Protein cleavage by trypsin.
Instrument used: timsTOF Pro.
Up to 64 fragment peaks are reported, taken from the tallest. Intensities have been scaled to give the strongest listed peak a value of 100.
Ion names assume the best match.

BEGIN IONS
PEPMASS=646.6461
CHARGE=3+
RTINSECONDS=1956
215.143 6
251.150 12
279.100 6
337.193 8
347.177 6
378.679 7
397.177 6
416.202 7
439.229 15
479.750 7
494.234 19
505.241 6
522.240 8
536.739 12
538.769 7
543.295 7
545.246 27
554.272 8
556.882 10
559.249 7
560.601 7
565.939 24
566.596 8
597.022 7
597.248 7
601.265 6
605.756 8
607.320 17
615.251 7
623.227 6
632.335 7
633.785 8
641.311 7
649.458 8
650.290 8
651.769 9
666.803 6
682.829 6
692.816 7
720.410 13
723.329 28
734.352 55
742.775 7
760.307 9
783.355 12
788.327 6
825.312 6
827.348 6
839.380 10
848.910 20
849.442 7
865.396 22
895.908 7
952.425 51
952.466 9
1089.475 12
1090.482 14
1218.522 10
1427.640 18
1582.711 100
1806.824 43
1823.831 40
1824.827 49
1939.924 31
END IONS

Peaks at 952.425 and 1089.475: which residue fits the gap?
Observed difference: 137.050. Matching residue: histidine (H). Residue mass: 137.059.

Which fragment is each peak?
y3 at 439.229 | y6 at 734.352 | y7 at 865.396 | y8 at 952.425 | y9 at 1089.475 | y9^2 at 545.246 | y10 at 1218.522 | y12^2 at 723.329 | y13 at 1582.711 | y14^3 at 565.939 | y15 at 1824.827 | b5 at 607.320 | b6 at 720.410 | b7 at 849.442 | y4-NH3 at 559.249 | y9-NH3^2 at 536.739 | y12-H2O at 1427.640 | y13-NH3^2 at 783.355 | y14-H2O^2 at 839.380 | y15-H2O at 1806.824 | a2 at 215.143 | internal LH at 251.150 | internal ELHN at 494.234 | y9+i at 1090.482

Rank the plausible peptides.
IELHNLEHSMGTHTYR
Match probability: 99%